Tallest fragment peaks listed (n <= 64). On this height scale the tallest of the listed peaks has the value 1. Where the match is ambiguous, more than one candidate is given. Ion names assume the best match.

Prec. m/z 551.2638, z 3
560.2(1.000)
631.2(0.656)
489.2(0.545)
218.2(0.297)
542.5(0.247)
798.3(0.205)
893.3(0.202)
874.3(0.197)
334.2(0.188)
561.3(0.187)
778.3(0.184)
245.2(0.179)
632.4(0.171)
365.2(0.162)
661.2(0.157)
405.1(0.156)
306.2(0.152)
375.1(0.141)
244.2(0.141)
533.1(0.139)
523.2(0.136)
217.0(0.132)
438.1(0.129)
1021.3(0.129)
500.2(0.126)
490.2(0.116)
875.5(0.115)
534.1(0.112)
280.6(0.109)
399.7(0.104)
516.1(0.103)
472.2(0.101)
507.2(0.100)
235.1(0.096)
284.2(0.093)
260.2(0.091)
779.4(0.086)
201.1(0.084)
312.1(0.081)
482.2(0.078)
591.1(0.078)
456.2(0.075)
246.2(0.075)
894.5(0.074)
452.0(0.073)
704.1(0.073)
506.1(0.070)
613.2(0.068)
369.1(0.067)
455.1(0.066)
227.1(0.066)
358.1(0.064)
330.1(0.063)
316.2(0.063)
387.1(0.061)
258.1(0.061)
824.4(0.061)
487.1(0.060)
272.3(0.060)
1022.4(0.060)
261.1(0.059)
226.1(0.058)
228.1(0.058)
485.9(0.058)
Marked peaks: 244.2: y2, 489.2: y5, 245.2: y5^2+, 560.2: y6, 280.6: y6^2+, 778.3: y8, 893.3: y9, 284.2: b3, 500.2: b5, 874.3: b8, 661.2: b13^2+, 227.1: y2-17, 482.2: b5-18, 438.1: b8^2+ or y9-18^2+, 472.2: y5-17 or a5, 631.2: y7 or b6, 1021.3: y10 or b9, 490.2: y5 M+1, 561.3: y6 M+1, 779.4: y8 M+1, 875.5: b8 M+1, 894.5: y9 M+1
Peptide call: VALSEMQDFAAGTSS[Dehydrated]R
Reliability: favoured
Next best: VALSEMQDFAAGTS[Dehydrated]SR, outside chance
Too few site-determining ions to place the modification firmly.
From protein: Aerobic glycerol-3-phosphate dehydrogenase (glpD, P18158) | Species: Bacillus subtilis | Observed mass: 1650.770 Da

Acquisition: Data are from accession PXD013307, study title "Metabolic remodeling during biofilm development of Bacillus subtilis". Taxonomy: Bacillus subtilis subsp. subtilis NCIB 3610 = ATCC 6051 = DSM 10. Conditions of this sample: strain: NCIB 3610; material: pellicle biofilm cells; time: 28 h. The protease used was trypsin. The technique used to fragment the peptides was HCD. Fragment tolerance: 0.5 m/z.